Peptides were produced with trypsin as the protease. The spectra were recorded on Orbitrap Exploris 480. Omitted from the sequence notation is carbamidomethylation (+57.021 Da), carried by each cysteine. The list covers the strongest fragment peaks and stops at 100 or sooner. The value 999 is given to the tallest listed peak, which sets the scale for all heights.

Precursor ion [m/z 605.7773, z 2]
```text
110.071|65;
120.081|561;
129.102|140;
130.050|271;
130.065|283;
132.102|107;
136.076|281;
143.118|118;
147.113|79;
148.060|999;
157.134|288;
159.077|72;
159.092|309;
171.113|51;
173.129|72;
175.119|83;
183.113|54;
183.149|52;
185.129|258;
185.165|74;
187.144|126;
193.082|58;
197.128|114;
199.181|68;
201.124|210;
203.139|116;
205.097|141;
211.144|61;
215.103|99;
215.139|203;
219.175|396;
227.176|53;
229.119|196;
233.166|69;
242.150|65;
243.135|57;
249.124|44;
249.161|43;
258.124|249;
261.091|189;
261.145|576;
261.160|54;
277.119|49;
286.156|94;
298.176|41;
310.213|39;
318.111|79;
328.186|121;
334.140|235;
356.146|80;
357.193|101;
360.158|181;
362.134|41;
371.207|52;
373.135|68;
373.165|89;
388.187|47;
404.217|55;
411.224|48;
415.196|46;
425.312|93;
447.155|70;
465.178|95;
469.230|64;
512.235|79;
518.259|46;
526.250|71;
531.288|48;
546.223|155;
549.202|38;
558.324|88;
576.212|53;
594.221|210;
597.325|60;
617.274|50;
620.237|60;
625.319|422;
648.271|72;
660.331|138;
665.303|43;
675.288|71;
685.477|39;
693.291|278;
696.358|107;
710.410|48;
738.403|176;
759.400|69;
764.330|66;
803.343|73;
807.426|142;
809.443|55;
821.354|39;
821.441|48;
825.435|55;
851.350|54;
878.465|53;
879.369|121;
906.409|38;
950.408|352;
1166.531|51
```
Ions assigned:
immonium F 120.081
y1-18 130.050
y1 148.060
immonium W 159.092
b2 205.097
y2-18 243.135
y2 261.145
internal GEM 318.111
b3 334.140
internal VWA 357.193
internal MEV 360.158
internal WAL 371.207
internal EVW 415.196
internal GEME 447.155
b4 465.178
y4 518.259
b5-18 576.212
b5 594.221
b6 693.291
b7 879.369
b8 950.408
Leading candidate: FGEMEVWALE
Reliability: firm
Alternative assignments: nothing close
Elemental formula: C56H79N11O17S
Backbone bonds with an ion: 8 of 9
Peptide ends: one end was not made by the enzyme
Order taken from the database: F1-G2